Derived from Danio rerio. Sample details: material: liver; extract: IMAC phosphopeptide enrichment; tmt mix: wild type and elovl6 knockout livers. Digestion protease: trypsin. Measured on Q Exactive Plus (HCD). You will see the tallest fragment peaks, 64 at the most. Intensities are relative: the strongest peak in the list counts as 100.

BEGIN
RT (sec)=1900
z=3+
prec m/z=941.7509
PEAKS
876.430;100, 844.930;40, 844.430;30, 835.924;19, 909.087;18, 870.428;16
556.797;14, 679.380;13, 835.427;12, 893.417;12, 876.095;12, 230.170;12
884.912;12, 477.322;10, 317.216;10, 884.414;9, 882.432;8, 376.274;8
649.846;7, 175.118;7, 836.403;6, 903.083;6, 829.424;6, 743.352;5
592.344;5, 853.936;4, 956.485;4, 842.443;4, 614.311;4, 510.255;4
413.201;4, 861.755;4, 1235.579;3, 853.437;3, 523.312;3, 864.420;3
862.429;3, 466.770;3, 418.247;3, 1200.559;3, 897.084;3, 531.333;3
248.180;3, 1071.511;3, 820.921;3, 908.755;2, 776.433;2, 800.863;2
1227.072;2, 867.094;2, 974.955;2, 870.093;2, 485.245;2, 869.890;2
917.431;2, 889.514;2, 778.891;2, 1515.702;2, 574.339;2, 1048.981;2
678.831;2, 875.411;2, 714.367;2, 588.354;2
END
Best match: (+229.16)-RSTLGSTLS(+79.97)S(+79.97)DEEDNYSDTK(+229.16)
Estimated probability: 85%
Mods: a TMT 6/10/11-plex tag on the N-terminus, phosphorylation on S9, phosphorylation on S10 and a TMT 6/10/11-plex tag on K20; Explained intensity: 17%; Observed mass: 2822.231 Da
Peak identities:
909.087 → parent-H3PO4^3
679.380 → y4
230.170 → whole tag
477.322 → y2
376.274 → y1
592.344 → y3
956.485 → y6
842.443 → y5
523.312 → b8^2
466.770 → b7^2
1200.559 → y8
1071.511 → y7
574.339 → y3-H2O